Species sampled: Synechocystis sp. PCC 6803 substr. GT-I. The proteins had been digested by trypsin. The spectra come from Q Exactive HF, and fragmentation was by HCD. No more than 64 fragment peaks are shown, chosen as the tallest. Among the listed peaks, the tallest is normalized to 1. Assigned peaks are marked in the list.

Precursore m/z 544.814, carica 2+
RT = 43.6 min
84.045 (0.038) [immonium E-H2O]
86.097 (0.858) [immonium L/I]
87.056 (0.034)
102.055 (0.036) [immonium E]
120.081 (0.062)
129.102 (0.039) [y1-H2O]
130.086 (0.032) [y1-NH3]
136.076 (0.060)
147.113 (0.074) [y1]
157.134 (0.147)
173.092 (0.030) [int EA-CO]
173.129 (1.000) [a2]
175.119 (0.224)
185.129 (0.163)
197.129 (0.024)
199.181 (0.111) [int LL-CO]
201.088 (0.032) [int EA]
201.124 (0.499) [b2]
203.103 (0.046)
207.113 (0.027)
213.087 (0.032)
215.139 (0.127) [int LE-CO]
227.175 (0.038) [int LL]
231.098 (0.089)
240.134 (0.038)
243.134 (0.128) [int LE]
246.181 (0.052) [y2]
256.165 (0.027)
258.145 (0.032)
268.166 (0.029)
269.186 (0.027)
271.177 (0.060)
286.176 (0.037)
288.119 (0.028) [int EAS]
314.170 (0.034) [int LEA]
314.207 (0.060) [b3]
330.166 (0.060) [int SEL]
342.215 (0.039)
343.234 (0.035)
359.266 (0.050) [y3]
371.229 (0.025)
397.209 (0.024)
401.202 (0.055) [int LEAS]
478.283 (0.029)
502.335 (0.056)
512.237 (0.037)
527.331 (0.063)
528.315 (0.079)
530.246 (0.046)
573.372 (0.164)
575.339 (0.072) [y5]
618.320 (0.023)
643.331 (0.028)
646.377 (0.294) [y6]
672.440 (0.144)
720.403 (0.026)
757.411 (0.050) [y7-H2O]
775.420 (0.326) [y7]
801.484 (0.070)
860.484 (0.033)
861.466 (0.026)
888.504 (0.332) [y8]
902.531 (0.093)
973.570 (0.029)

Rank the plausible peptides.
SLLEASELVK - very strong, 99%